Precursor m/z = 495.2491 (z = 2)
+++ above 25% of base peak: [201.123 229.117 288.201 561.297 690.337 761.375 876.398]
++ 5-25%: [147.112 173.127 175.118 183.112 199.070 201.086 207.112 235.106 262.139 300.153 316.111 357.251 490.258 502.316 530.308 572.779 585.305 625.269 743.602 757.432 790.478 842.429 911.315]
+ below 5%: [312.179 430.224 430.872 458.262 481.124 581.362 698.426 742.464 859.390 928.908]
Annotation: 175.118 is y1, 288.201 is y2, 490.258 is y4, 561.297 is y5, 690.337 is y6, 761.375 is y7, 876.398 is y8, 229.117 is b2, 300.153 is b3, 201.123 is a2, 201.086 is internal AE, 316.111 is internal DAE
Proposed peptides:
- IDAEASDLR [secure, 99%]
Mods: none | Formula: C40H68N12O17 | Calculated monoisotopic mass: 988.4825 Da | Mass error: +1.1 ppm | Intensity explained: 71% | Bonds covered: 7 of 8 | Observed mass: 988.484 Da | Order taken from the database: S6-D7

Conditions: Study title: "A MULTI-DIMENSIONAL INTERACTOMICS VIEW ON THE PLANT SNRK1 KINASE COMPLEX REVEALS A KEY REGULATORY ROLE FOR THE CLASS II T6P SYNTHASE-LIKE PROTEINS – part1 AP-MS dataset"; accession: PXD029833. Sampled organism(s): Arabidopsis thaliana. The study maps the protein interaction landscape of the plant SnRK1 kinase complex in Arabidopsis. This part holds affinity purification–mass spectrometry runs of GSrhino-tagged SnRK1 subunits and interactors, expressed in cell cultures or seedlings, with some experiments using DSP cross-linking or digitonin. Digestion protease: trypsin.